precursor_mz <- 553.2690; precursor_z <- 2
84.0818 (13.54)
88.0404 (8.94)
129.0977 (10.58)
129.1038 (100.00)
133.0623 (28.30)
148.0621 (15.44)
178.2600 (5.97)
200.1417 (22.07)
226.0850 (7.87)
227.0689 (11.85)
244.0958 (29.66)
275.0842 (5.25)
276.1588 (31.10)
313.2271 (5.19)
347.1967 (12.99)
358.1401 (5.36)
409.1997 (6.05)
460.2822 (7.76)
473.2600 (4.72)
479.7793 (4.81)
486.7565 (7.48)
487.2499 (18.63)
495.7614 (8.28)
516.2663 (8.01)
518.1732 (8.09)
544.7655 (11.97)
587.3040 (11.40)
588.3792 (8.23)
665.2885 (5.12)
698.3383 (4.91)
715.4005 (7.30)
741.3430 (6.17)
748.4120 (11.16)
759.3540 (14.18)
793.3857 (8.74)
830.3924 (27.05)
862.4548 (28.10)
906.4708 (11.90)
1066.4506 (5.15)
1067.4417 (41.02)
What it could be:
  DQNC[+57.0215]KLAKE [99%]
Mods: carbamidomethylation on C4
Elemental formula: C44H76N14O17S
Mass error: +0.1 ppm
Bonds covered: 8 of 8
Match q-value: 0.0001
Protein match: Myosin-9 (MYH9, P35579)
Protein positions: 985-993
Species: Homo sapiens
Matched peaks: imm K-NH3 = 84.0818, a1 = 88.0404, y1 = 148.0621, int AK = 200.1417, b2-H2O = 226.0850, b2-NH3 = 227.0689, b2 = 244.0958, int NC[+57.0215] = 275.0842, y2 = 276.1588, int KLA = 313.2271, y3 = 347.1967, b3 = 358.1401, y4 = 460.2822, int C[+57.0215]KLA = 473.2600, y8-H2O(2+) = 486.7565, y8-NH3(2+) = 487.2499, y8(2+) = 495.7614, int NC[+57.0215]KL = 516.2663, b4 = 518.1732, precursor-NH3(2+) = 544.7655, y5 = 588.3792, b6-H2O = 741.3430, y6 = 748.4120, b6 = 759.3540, b7 = 830.3924, y7 = 862.4548

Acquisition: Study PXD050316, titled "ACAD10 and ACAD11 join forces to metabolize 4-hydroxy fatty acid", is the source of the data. Source organism: Homo sapiens. Recorded for this sample: material: cell lysate affinity pull-down; extract: anti-HA pull-down. Digest: Glu-C. Fragmentation by HCD; spectra measured on Orbitrap Fusion Lumos.